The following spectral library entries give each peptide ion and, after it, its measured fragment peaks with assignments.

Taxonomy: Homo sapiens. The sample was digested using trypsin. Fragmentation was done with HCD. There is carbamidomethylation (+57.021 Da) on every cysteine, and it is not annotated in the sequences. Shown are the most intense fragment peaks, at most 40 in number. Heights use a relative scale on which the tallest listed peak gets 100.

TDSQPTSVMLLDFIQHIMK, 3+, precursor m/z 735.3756
120.081	17	imm(F)
129.066	30	?
145.097	11	?
147.113	10	y1
171.077	57	?
181.061	13	?
181.097	11	int PT-H2O
189.087	41	a2
198.088	10	int SQ-H2O
199.108	12	int PT
216.098	28	int SQ
217.082	100	b2
250.119	10	?
251.150	11	int HI
268.129	26	?
278.154	16	y2
286.104	19	b3-H2O
303.130	31	?
321.140	10	?
367.198	20	?
385.208	14	int PTSV
391.237	10	y3
414.162	14	b4-H2O
516.249	11	int PTSVM
528.297	27	y4
629.334	13	int PTSVML
639.340	14	?
641.303	11	?
656.355	17	y5
754.388	17	?
769.439	14	y6
867.475	12	?
886.979	11	y15^2
887.483	13	y15^2 iso1
916.509	26	y7
1031.535	41	y8
1144.621	30	y9
1257.704	17	y10
1388.748	17	y11
1389.749	18	y11 iso1
Probability correct: 99%

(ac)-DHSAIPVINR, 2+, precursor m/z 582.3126
110.071	8	imm(H)
113.071	2	?
129.103	3	?
136.076	4	?
147.113	2	?
166.062	3	?
175.119	6	y1
205.108	2	?
225.099	7	int HS
236.067	7	?
249.099	19	?
251.112	3	?
267.109	9	a2
277.093	12	b2-H2O
289.164	2	y2
295.104	24	b2
296.130	2	?
364.126	9	b3-H2O
382.136	10	b3
409.221	3	int HSAI
417.152	7	?
435.163	21	b4-H2O
436.159	2	?
453.173	22	b4
494.788	11	y9-H2O^2
501.315	2	y4
503.794	30	y9^2
520.258	3	?
538.268	4	?
543.789	3	?
548.245	9	b5-H2O
564.303	15	?
566.258	12	b5
573.308	36	p-H2O^2
598.368	100	y5
711.453	19	y6
782.489	31	y7
851.517	2	y8-H2O
869.521	76	y8
938.447	2	?
Probability correct: 99%